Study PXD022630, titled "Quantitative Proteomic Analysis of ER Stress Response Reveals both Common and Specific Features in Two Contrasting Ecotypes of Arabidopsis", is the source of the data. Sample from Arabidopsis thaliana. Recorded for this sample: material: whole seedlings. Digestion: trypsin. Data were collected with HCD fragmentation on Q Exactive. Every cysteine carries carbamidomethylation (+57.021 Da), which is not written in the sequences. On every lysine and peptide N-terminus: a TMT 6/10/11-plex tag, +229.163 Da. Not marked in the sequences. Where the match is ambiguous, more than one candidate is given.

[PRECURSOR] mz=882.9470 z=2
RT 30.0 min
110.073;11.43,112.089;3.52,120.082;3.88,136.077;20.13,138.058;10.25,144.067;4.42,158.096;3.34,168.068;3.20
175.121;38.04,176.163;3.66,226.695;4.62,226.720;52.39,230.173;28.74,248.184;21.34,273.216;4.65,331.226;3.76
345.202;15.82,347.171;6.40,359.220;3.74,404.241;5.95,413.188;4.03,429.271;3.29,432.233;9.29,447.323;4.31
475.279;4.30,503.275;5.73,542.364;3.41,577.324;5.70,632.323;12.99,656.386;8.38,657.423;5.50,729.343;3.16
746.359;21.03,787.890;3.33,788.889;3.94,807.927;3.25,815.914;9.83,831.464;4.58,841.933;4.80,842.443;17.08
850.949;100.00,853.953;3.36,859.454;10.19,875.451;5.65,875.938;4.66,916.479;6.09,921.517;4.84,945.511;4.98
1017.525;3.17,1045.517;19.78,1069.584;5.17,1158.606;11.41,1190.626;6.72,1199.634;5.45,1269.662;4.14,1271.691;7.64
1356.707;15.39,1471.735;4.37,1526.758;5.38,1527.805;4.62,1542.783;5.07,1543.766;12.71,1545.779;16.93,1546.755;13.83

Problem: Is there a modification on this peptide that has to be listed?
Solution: Yes, the peptide has oxidation on M11.

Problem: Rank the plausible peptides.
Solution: DSAENLGELLM(ox)GDR (0.99)

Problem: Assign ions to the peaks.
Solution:
mz,ion
850.949,prec-CH4SO²⁺
175.121,y1
230.173,cleaved tag
746.359,b5
1045.517,b8
842.443,b6-NH3
345.202,b1
1356.707,y13-CH4SO
632.323,b4
1158.606,b9
859.454,b6
432.233,b2
656.386,y6-CH4SO
1271.691,b10
347.171,y3
916.479,b7
404.241,a2
503.275,b3
1069.584,y10-CH4SO
831.464,a6
475.279,a3
1269.662,y12-CH4SO
112.089,imm R-NH3
158.096,y1-NH3
1017.525,a8
729.343,b5-NH3